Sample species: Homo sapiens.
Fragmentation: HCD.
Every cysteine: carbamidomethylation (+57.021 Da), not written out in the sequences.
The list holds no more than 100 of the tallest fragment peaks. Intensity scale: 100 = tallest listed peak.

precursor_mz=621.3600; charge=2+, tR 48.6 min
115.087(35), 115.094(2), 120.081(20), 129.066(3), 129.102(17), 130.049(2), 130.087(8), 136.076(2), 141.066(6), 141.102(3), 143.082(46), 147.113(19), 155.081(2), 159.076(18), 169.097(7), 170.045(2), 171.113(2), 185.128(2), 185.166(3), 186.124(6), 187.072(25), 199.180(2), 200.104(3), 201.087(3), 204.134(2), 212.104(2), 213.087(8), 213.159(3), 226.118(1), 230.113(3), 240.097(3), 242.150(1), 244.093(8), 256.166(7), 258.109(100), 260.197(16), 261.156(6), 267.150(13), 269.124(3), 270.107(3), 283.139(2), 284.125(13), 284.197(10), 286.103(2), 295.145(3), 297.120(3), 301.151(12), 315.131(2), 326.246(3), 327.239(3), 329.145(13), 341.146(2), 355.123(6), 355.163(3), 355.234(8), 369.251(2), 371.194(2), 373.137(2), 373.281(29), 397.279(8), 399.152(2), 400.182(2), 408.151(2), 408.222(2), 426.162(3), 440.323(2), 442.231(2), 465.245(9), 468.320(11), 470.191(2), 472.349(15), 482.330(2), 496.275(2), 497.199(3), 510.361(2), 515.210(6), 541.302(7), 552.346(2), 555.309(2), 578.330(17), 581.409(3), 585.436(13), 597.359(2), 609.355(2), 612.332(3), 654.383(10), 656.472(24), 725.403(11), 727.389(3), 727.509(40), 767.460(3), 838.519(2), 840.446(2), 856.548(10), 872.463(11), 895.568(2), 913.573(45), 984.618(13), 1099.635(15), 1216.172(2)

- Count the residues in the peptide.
  It contains 13 residues.

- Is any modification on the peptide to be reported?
  Negative.

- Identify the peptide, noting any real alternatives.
  AADAGEAALVLLK
Estimated probability: 99%
Other contenders: none close

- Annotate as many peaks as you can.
  115.09 a2, 129.07 internal AG, 129.10 y1-H2O, 130.09 y1-NH3, 143.08 b2, 147.11 y1, 159.08 internal AD-CO, 185.13 internal AL, 185.17 internal LV-CO, 187.07 internal AD, 201.09 internal EA, 213.16 internal LV, 230.11 a3, 240.10 b3-H2O, 244.09 internal DAG, 256.17 internal AAL, 258.11 b3, 260.20 y2, 284.20 internal ALV, 301.15 a4, 315.13 internal ADAG, 326.25 internal LVL, 329.15 b4, 355.23 internal AALV, 373.14 internal DAGE, 373.28 y3, 397.28 internal ALVL, 472.35 y4, 497.20 b6-H2O, 515.21 b6, 585.44 y5, 656.47 y6, 727.51 y7, 856.55 y8, 895.57 y9-H2O, 913.57 y9, 984.62 y10, 1099.64 y11